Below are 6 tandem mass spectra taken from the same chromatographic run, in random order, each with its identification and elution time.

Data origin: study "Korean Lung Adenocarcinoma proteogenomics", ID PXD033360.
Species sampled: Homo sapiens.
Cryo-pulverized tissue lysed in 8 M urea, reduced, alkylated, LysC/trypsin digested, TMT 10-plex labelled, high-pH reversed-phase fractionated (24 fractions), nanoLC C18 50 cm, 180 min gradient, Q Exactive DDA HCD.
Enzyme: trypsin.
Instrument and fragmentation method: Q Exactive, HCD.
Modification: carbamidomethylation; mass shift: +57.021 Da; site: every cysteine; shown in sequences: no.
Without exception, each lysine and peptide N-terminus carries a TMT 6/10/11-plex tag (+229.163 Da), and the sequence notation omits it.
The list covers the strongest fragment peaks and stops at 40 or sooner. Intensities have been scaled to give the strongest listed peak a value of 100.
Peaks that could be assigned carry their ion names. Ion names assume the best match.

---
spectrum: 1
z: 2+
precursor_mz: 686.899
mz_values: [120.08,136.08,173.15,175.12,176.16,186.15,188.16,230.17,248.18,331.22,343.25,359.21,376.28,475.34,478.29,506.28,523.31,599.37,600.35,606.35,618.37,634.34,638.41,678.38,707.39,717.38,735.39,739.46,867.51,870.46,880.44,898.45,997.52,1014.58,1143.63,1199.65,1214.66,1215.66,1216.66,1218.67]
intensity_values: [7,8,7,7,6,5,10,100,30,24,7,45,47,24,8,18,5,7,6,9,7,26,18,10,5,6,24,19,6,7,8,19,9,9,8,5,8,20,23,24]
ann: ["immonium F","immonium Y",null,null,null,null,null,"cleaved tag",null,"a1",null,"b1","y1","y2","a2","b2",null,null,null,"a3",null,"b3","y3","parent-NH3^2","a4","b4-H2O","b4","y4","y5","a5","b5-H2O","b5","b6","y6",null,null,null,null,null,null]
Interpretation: EFQTYVK, 99%
Elution time: 129.2 minutes

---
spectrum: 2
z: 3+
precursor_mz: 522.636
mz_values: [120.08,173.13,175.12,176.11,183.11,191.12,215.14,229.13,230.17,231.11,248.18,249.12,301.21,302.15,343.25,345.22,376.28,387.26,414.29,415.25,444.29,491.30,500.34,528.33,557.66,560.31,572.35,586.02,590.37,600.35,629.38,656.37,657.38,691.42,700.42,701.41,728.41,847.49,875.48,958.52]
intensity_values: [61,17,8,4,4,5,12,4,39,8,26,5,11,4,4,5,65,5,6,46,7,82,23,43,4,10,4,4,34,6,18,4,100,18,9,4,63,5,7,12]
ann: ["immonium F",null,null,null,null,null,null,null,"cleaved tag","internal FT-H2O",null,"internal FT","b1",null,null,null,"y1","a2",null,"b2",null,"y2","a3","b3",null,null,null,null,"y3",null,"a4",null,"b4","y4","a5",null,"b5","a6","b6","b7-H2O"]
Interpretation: ANLEAFTVDK, 99%
Elution time: 148.9 minutes

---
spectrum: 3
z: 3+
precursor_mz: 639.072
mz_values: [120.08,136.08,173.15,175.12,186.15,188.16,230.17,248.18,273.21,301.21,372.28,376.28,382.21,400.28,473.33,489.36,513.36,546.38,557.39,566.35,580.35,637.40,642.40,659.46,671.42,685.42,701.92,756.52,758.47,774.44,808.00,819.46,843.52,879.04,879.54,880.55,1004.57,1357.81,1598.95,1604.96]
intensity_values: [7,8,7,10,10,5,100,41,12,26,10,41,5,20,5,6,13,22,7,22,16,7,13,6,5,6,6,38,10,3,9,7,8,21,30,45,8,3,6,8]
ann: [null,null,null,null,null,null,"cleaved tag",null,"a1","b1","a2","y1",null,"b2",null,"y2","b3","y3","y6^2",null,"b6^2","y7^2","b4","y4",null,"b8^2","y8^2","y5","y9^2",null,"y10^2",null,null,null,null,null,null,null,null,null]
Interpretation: AVLECKPLGIK, 99%
Elution time: 137.9 minutes

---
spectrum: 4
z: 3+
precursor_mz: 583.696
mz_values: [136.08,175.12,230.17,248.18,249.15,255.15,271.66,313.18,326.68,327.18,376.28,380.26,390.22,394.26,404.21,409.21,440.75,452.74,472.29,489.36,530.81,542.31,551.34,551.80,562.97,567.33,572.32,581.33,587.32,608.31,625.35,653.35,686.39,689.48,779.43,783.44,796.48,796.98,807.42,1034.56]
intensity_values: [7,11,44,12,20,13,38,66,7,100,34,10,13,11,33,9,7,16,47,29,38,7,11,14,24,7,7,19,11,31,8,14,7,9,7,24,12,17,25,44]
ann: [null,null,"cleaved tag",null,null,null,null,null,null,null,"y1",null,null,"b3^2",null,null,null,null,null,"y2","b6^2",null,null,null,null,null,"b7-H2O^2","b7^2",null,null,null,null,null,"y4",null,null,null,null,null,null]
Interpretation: KAETGDTVLK, 99%
Elution time: 104.2 minutes

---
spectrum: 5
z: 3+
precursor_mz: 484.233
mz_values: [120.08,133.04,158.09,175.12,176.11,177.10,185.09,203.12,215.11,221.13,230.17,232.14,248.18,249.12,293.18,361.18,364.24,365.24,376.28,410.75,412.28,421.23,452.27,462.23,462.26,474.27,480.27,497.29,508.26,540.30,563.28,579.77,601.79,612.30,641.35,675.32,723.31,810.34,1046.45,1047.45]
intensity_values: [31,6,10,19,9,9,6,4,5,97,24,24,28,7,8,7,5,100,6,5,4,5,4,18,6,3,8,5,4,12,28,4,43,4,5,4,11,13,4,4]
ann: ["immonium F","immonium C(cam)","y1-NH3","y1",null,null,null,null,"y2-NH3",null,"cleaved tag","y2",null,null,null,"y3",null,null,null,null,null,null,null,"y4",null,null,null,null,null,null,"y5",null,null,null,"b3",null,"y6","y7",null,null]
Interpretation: TFYSCTTEGR, 99%
Elution time: 88.9 minutes

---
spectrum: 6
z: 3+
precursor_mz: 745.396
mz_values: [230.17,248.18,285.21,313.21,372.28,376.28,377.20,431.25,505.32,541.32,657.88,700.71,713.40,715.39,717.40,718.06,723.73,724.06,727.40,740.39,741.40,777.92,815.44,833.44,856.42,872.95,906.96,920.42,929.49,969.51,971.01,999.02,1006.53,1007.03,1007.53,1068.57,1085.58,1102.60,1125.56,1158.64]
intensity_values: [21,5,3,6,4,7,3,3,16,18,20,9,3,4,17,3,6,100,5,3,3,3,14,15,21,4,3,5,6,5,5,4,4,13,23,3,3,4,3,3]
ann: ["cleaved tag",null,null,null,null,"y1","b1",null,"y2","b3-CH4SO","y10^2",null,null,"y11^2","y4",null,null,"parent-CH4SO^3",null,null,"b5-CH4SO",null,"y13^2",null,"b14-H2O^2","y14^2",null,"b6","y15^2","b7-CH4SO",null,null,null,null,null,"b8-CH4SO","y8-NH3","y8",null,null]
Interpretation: M[Oxidation]LDAEDIVGTARPDEK, 99%
Elution time: 135.5 minutes